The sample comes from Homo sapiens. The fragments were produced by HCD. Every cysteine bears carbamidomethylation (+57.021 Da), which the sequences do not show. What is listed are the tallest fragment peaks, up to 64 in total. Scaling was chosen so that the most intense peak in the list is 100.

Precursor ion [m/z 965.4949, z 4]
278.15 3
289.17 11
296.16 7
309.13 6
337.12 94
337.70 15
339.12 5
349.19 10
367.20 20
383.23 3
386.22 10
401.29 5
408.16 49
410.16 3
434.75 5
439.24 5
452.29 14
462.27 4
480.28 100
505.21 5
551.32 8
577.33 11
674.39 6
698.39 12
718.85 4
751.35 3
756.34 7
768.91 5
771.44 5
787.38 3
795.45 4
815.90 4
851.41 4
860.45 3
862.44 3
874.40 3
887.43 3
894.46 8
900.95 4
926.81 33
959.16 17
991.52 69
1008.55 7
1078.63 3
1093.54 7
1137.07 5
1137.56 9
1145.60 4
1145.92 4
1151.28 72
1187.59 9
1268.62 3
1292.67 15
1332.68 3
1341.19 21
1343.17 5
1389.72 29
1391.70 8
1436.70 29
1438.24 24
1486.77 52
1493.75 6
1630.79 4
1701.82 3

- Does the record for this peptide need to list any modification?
  Yep: acetylation on the N-terminus and oxidation on M1.

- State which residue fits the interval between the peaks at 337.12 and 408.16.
  The match is alanine (A): gap 71.04, residue mass 71.04.

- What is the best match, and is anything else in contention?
  [+42.0106]-M[+15.9949]FAPPTALPPPPPLTSGSLQVAGHPAGSTYSEQDILR
Confidence: 99%
Next best: none close

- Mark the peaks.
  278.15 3 int PPT-H2O
289.17 11 ?
296.16 7 int PPT
309.13 6 a2
337.12 94 b2
337.70 15 ?
339.12 5 ?
349.19 10 ?
367.20 20 int APPT
383.23 3 int PTAL
386.22 10 ?
401.29 5 y3
408.16 49 b3
410.16 3 ?
434.75 5 ?
439.24 5 ?
452.29 14 ?
462.27 4 ?
480.28 100 int PPTAL
505.21 5 b4
551.32 8 ?
577.33 11 int PPTALP
674.39 6 ?
698.39 12 ?
718.85 4 y13^2+
751.35 3 ?
756.34 7 b7-H2O
768.91 5 ?
771.44 5 ?
787.38 3 y14^2+
795.45 4 ?
815.90 4 y15^2+
851.41 4 y16^2+
860.45 3 y7
862.44 3 ?
874.40 3 ?
887.43 3 b8
894.46 8 y26^3+
900.95 4 y17^2+
926.81 33 y27^3+
959.16 17 y28^3+
991.52 69 y29^3+
1008.55 7 ?
1078.63 3 ?
1093.54 7 y21^2+
1137.07 5 y22^2+
1137.56 9 y22^2+ M+1
1145.60 4 ?
1145.92 4 ?
1151.28 72 y34^3+
1187.59 9 y23^2+
1268.62 3 y11
1292.67 15 y25^2+
1332.68 3 y26-NH3^2+
1341.19 21 y26^2+
1343.17 5 ?
1389.72 29 y27^2+
1391.70 8 ?
1436.70 29 y13
1438.24 24 y28^2+
1486.77 52 y29^2+
1493.75 6 ?
1630.79 4 y15
1701.82 3 y16

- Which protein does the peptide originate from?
  Autism susceptibility gene 2 protein (AUTS2, Q8WXX7), residues 459 to 495.

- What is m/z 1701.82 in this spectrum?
  You are looking at y16 at m/z 1701.82, which corresponds to the last 16 residues (AGHPAGSTYSEQDILR), charge 1+.

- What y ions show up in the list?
  y3, y7, y11, y13, y14, y15, y16, y17, y21, y22, y23, y25, y26, y27, y28, y29 and y34.